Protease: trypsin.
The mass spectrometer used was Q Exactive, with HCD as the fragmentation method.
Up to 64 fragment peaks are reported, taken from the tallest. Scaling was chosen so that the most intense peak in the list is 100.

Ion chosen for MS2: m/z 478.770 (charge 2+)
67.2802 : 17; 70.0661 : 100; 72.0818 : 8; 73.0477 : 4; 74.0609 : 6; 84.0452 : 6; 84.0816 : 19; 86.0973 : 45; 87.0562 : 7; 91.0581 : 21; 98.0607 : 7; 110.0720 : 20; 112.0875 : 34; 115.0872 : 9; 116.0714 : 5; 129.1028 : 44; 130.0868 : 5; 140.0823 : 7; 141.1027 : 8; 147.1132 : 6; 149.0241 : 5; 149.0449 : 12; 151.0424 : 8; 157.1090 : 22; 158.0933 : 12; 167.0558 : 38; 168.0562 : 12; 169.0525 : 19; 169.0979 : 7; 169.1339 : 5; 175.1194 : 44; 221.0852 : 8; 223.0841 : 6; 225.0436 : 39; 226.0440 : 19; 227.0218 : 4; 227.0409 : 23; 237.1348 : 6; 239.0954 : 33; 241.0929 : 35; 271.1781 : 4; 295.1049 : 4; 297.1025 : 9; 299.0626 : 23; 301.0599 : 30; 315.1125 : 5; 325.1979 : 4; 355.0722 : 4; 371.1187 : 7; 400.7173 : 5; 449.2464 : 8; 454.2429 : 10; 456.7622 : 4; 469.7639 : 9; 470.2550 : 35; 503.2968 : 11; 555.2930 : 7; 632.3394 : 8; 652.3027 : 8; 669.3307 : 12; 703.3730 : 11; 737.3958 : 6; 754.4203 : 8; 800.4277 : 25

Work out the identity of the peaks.
70.0661 is imm P | 74.0609 is imm T | 84.0452 is imm E-H2O | 86.0973 is imm L/I | 87.0562 is imm N | 112.0875 is imm R-NH3 | 157.1090 is y1-H2O+ | 158.0933 is y1-NH3+ | 175.1194 is y1+ | 237.1348 is b2-NH3+ | 271.1781 is y2-NH3+ | 325.1979 is b3+ | 400.7173 is y7++ | 454.2429 is b4+ | 469.7639 is precursor-H2O++ | 470.2550 is precursor-NH3++ | 503.2968 is y4+ | 555.2930 is b5+ | 632.3394 is y5+ | 652.3027 is b6-NH3+ | 669.3307 is b6+ | 703.3730 is y6+ | 800.4277 is y7+

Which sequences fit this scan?
RPAETNLR (0.99)

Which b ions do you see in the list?
b3, b4, b5 and b6.

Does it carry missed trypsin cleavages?
None present.